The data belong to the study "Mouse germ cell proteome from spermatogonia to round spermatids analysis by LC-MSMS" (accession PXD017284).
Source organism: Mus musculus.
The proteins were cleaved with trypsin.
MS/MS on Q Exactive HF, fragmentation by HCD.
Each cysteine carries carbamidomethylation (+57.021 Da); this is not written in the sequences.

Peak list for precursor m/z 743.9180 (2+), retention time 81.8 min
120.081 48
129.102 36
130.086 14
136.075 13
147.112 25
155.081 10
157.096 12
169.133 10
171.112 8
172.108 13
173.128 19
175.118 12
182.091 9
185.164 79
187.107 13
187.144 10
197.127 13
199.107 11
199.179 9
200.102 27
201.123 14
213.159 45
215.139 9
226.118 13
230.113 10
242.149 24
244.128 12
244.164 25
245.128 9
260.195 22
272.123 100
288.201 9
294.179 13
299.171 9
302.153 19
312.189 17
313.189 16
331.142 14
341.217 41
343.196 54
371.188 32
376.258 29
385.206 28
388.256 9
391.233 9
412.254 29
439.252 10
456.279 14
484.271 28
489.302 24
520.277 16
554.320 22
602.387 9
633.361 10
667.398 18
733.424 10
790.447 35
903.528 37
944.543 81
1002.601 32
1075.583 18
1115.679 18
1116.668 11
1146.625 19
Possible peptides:
#1 VIQAMPTLIELMK	0.98
Elemental formula: C67H119N15O18S2
Calculated mass: 1485.8299 Da
Precursor mass error: -5.7 ppm
Intensity explained: 36%
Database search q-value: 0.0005
Precursor neutral mass: 1485.821 Da
Order not shown by the fragments: V1-I2, P6-L8, L11-M12
Explained peaks: 944.543 y8; 185.164 a2; 213.159 b2; 341.217 b3; 129.102 y1-H2O; 412.254 b4; 147.112 y1; 554.320 internal PTLIE; 1146.625 y10; 1075.583 y9; 667.398 internal PTLIEL; 312.189 internal PTL; 520.277 y4; 130.086 y1-NH3; 331.142 internal QAM; 294.179 internal PTL-H2O; 633.361 y5; 391.233 y3